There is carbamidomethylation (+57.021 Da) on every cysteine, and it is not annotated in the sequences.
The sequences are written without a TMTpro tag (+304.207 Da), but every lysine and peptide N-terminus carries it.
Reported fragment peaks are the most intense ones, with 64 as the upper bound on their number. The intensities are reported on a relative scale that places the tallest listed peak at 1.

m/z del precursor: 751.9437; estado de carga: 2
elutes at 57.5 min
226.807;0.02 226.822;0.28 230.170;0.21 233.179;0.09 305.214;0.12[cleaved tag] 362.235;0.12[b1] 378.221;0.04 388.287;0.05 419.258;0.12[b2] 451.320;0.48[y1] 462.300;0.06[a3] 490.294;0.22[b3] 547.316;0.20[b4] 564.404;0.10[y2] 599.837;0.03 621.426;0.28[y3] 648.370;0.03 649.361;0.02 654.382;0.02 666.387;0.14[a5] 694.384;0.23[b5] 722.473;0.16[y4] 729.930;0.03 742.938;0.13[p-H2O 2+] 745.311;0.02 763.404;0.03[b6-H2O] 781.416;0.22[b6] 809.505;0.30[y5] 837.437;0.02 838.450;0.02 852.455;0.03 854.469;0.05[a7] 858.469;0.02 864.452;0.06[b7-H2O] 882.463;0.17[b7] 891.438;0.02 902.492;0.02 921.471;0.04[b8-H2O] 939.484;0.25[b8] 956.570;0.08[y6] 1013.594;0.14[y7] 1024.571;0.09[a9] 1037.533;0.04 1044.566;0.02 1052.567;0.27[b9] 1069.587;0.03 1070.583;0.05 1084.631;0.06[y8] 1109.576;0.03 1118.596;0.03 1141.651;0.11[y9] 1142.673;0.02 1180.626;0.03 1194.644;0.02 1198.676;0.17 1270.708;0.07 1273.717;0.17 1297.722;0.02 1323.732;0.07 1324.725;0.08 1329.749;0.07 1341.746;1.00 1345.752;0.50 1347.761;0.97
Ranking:
1. GGAGFSTGLK (very high, 99%)
Formula: C55[13C]14H113N13[15N]4O19
Theoretical neutral mass: 1501.8750 Da
Intensity explained: 49%
Backbone bonds with an ion: 9 of 9
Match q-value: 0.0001
Observed mass: 1501.873 Da
Order not shown by the fragments: none

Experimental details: The digestion used trypsin. Spectra were acquired on Orbitrap Fusion Lumos.